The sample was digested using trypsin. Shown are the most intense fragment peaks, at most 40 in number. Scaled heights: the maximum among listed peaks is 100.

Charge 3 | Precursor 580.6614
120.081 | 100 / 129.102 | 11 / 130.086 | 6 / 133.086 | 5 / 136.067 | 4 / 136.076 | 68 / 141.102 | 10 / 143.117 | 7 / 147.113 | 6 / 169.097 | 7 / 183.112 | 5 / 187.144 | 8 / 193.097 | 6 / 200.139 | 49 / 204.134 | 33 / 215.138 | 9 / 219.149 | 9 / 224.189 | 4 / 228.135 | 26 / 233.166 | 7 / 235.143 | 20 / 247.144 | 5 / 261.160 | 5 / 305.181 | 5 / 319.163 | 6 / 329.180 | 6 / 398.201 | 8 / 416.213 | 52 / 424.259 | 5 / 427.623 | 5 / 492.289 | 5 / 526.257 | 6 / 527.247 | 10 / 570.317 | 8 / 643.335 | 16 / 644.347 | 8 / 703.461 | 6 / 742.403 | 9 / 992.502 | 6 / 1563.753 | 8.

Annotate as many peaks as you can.
y1 (147.113), y2 (204.134), y3 (319.163), y4 (416.213), y6 (643.335), y7 (742.403), b2 (228.135), b3 (329.180), b5 (570.317), y1-H2O (129.102), y1-NH3 (130.086), y4-H2O (398.201), y5-H2O (526.257), y5-NH3 (527.247), b4-H2O (424.259), a2 (200.139), int PA-CO (141.102), int PA (169.097), int IT-CO (187.144), int IT (215.138), int FV-CO (219.149), int IF-CO (233.166), int FV (247.144), int IF (261.160), imm(F) (120.081), y6 M+1 (644.347)

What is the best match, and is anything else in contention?
NITLQPAIFVVQPDGK
Match probability: 0.99
Next best: none close

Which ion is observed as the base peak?
The peak at m/z 120.081 is assigned to imm(F), which represents the immonium ion of phenylalanine.

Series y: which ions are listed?
y1, y2, y3, y4, y6 and y7.